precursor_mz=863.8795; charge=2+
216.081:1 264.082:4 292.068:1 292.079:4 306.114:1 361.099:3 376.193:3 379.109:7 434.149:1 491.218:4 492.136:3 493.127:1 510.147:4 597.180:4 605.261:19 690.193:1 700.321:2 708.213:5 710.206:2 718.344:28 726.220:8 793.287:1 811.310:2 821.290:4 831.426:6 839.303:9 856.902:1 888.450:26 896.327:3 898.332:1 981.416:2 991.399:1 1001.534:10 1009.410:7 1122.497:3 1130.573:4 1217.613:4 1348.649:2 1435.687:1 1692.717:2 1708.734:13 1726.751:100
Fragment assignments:
1726.75 precursor
718.34 y6
888.45 y8
605.26 y5
1001.53 y9
839.30 b7
726.22 b6
379.11 b3
1009.41 b9
831.43 y7
708.21 b6-H2O
292.08 b2
491.22 y4
510.15 b4
821.29 b7-H2O
1217.61 y11
264.08 a2
1130.57 y10
597.18 b5
492.14 b4-H2O
896.33 b8
1122.50 b10
376.19 y3
361.10 b3-H2O
811.31 a7
981.42 a9
1348.65 y12
1435.69 y13
991.40 b9-H2O
Proposed peptide: C(+57.02)MSMSELGIINDSNR [99%]
Mods: carbamidomethylation on C1 | Molecular formula: C67H115N21O26S3 | Precursor error: -2.3 ppm | Intensity explained: 90% | Bond coverage: 11 of 14 | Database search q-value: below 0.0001 | Protein match: Phosphoglucomutase/phosphomannomutase alpha/beta/alpha domain I (Amuc_0155, B2ULV5) | Protein's organism: Akkermansia muciniphila | Observed mass: 1725.744 Da

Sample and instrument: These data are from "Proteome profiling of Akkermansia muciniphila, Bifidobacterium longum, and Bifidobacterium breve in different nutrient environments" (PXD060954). The sample comes from Akkermansia muciniphila ATCC BAA-835. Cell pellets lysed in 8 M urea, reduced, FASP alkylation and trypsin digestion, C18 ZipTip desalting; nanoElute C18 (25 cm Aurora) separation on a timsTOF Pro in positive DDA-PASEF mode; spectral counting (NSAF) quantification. Conditions of this sample: strain: ATCC BAA-835; treatment: monoculture; medium: BHI base medium; material: cell pellet; time: 24 h. Protease: trypsin. The instrument used was timsTOF Pro.